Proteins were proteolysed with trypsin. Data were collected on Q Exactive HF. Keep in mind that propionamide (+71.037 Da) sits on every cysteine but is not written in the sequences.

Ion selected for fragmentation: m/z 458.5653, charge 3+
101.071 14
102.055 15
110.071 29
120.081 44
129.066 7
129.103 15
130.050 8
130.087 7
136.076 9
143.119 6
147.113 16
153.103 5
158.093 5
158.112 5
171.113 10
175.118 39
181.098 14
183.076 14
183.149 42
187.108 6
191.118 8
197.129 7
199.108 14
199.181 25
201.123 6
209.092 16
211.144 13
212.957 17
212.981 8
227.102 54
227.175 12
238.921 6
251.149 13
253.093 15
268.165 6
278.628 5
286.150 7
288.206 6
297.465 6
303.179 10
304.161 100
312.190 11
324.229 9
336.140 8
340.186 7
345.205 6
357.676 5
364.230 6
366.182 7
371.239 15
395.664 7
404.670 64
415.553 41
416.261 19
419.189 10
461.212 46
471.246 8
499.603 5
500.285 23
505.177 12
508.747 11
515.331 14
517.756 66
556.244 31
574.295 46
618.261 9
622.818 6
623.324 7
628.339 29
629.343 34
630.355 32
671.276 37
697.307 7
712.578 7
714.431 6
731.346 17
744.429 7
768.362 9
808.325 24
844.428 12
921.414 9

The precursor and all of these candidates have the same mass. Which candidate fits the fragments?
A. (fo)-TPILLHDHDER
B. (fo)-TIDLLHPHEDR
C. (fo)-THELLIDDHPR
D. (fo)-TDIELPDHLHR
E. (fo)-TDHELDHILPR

(fo)-TPILLHDHDER, choice A. Count of matched b and y ions: 17 for A, 7 for B, 3 for C, 3 for D and 3 for E.

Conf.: 0.85
Assigned peaks: a1 (102.055), Imm-H (110.071), b1 (130.050), y1-NH3 (158.093), y1 (175.118), internal-PI-CO (183.149), a2 (199.108), internal-IL-CO (199.181), b2-H2O (209.092), internal-PI (211.144), b2 (227.102), internal-IL (227.175), internal-LH (251.149), internal-HD (253.093), y4^2+ (278.628), y2-H2O (286.150), y2 (304.161), a3 (312.190), internal-PIL (324.229), y5^2+ (336.140), b3 (340.186), y6-H2O^2+ (395.664), y6^2+ (404.670), y10^3+ (415.553), y3 (419.189), y7^2+ (461.212), internal-HDHD (505.177), y8-H2O^2+ (508.747), y8^2+ (517.756), y4 (556.244), y9^2+ (574.295), y10^2+ (622.818), y10^2+ isotope (623.324), y5 (671.276), y6 (808.325), y7 (921.414)